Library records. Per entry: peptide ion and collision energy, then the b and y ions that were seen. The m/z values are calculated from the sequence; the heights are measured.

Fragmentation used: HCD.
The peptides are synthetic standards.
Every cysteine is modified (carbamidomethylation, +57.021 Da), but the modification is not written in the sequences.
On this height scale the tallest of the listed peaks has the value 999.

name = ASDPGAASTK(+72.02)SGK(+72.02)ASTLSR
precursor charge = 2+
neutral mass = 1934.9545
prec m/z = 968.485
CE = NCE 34
m/z, Int., ion
175.12, 223, y1
262.15, 191, y2
428.18, 125, b5
476.28, 83, y4
499.21, 284, b6
563.31, 201, y5
570.25, 280, b7
634.35, 221, y6
831.94, 357, y16^2+
891.49, 400, y8
958.45, 93, b10
978.52, 772, y9
1178.64, 526, y10
1279.69, 427, y11
1366.72, 999, y12
1437.75, 705, y13
1508.79, 139, y14
1565.81, 143, y15

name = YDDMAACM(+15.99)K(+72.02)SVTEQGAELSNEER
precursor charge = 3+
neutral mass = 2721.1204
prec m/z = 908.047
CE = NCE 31
m/z, Int., ion
175.12, 867, y1
304.16, 151, y2
394.12, 656, b3
433.20, 378, y3
474.23, 233, y8^2+
502.74, 54, y9^2+
547.25, 412, y4
566.77, 32, y10^2+
596.20, 222, b5
634.28, 999, y5
667.24, 474, b6
680.76, 11, b11^2+
681.81, 58, y12^2+
731.34, 17, y13^2+
747.36, 919, y6
876.41, 762, y7
947.44, 213, y8
948.44, 29, y16^2+
1004.46, 851, y9
1099.49, 55, y19^2+
1132.52, 215, y10
1261.57, 170, y11
1362.61, 290, y12
1461.68, 79, y13

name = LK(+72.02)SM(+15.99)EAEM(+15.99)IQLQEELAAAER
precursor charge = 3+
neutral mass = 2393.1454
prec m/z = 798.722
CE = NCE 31
m/z, Int., ion
175.12, 353, y1
188.10, 21, y3^2+
201.12, 126, b3^2+
304.16, 217, y2
314.21, 350, b2
315.68, 16, y6^2+
339.16, 29, b5^2+
374.68, 86, b6^2+
375.20, 288, y3
401.24, 249, b3
439.20, 198, b7^2+
446.24, 579, y4
512.72, 525, b8^2+
517.27, 785, y5
548.27, 92, b4
565.30, 15, y10^2+
569.26, 160, b9^2+
629.33, 39, y11^2+
630.36, 436, y6
633.29, 100, b10^2+
677.32, 181, b5
685.87, 15, y12^2+
689.83, 102, b11^2+
748.35, 190, b6
759.39, 574, y13^2+
759.40, 574, y7
818.38, 92, b13^2+
859.42, 8, y15^2+
877.40, 399, b7
888.44, 799, y8
939.45, 23, b15^2+
974.97, 14, b16^2+
1010.48, 44, b17^2+
1016.50, 999, y9
1024.43, 550, b8
1129.58, 806, y10
1137.52, 226, b9
1257.64, 380, y11
1265.58, 78, b10
1370.73, 26, y12
1378.66, 99, b11

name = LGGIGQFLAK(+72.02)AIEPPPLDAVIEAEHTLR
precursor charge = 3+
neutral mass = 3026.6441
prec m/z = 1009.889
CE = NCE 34
m/z, Int., ion
171.11, 68, b2
175.12, 182, y1
228.13, 180, b3
341.22, 63, b4
389.25, 67, y3
398.24, 34, b5
428.22, 19, y7^2+
484.76, 24, y8^2+
526.30, 309, b6
526.31, 309, y4
529.31, 46, b10^2+
655.35, 155, y5
673.37, 116, b7
726.39, 321, y6
732.40, 142, y13^2+
780.92, 999, y14^2+
786.45, 58, b8
829.45, 713, y15^2+
855.43, 430, y7
857.49, 104, b9
945.52, 47, b18^2+
968.52, 640, y8
1057.60, 110, b10
1067.58, 271, y9
1121.61, 27, y20^2+
1128.64, 160, b11
1138.62, 472, y10
1241.73, 29, b12
1253.65, 288, y11
1320.21, 65, b25^2+
1366.73, 108, y12
1370.77, 39, b13
1463.79, 583, y13
1560.84, 367, y14
1657.89, 447, y15
1786.93, 58, y16

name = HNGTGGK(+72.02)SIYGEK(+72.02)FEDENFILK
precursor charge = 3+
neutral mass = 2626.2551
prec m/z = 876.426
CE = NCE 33
m/z, Int., ion
147.11, 719, y1
260.20, 636, y2
373.28, 310, y3
520.35, 450, y4
634.39, 307, y5
852.41, 224, y13^2+
878.46, 759, y7
1007.50, 803, y8
1154.57, 999, y9
1354.69, 309, y10
1540.75, 281, y12

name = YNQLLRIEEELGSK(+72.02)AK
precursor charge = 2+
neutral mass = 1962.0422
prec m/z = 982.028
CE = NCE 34
m/z, Int., ion
147.11, 692, y1
218.15, 999, y2
278.11, 203, b2
406.17, 298, b3
418.27, 548, y3
505.30, 318, y4
519.26, 112, b4
562.32, 674, y5
580.31, 56, b9^2+
632.34, 72, b5
644.83, 96, b10^2+
675.40, 468, y6
729.88, 66, b12^2+
788.44, 292, b6
804.45, 116, y7
843.48, 88, y14^2+
901.53, 125, b7
933.49, 161, y8
1030.57, 479, b8
1062.53, 142, y9
1159.61, 425, b9
1288.65, 931, b10
1331.72, 113, y11
1401.74, 496, b11
1458.76, 465, b12
1545.79, 911, b13
1745.91, 267, b14
1816.94, 233, b15

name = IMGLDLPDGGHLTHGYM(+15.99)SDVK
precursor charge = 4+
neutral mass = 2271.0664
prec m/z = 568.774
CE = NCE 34
m/z, Int., ion
147.11, 282, y1
245.13, 157, b2
246.18, 539, y2
298.14, 32, y5^2+
302.15, 176, b3
318.14, 19, y8^3+
361.21, 42, y3
448.24, 52, y4
454.22, 50, y12^3+
473.22, 36, y13^3+
476.71, 21, y8^2+
530.26, 47, b5
543.92, 148, y15^3+
595.28, 42, y5
652.31, 25, y11^2+
676.30, 31, b19^3+
680.82, 19, y12^2+
709.33, 262, b20^3+
709.33, 262, y13^2+
758.34, 59, y6
766.84, 171, y14^2+
815.36, 999, y7
815.37, 999, y15^2+
871.91, 110, y16^2+
929.43, 104, y17^2+
952.42, 83, y8
1014.48, 25, y19^2+
1053.47, 138, y9
1166.55, 100, y10
1303.61, 20, y11
1532.68, 23, y14

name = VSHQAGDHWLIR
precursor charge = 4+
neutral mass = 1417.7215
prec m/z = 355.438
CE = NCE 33
m/z, Int., ion
175.12, 760, y1
187.11, 68, b2
242.15, 31, y5^3+
288.20, 323, y2
324.17, 22, b3
362.72, 180, y5^2+
401.29, 810, y3
411.55, 52, y10^3+
420.23, 20, y6^2+
448.74, 83, y7^2+
484.26, 107, y8^2+
548.29, 12, y9^2+
587.37, 999, y4
724.43, 228, y5
839.45, 33, y6
896.47, 131, y7
967.51, 65, y8

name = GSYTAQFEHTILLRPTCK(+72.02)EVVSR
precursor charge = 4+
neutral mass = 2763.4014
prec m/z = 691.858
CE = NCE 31
m/z, Int., ion
145.06, 999, b2
175.12, 198, y1
262.15, 73, y2
361.22, 54, y3
409.17, 761, b4
460.29, 358, y4
525.77, 379, y8^2+
589.33, 123, y5
659.33, 519, b17^3+
789.45, 169, y6
872.49, 219, y14^2+
1021.44, 41, b9
1050.52, 192, y8
1153.07, 202, b19^2+

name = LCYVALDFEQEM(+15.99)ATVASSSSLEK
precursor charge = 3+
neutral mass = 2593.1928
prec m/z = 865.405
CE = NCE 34
m/z, Int., ion
147.11, 376, y1
276.16, 394, y2
389.24, 204, y3
476.27, 217, y4
563.30, 227, y5
650.34, 403, y6
737.37, 798, y7
808.40, 999, y8
1239.57, 541, b10
1368.61, 240, b11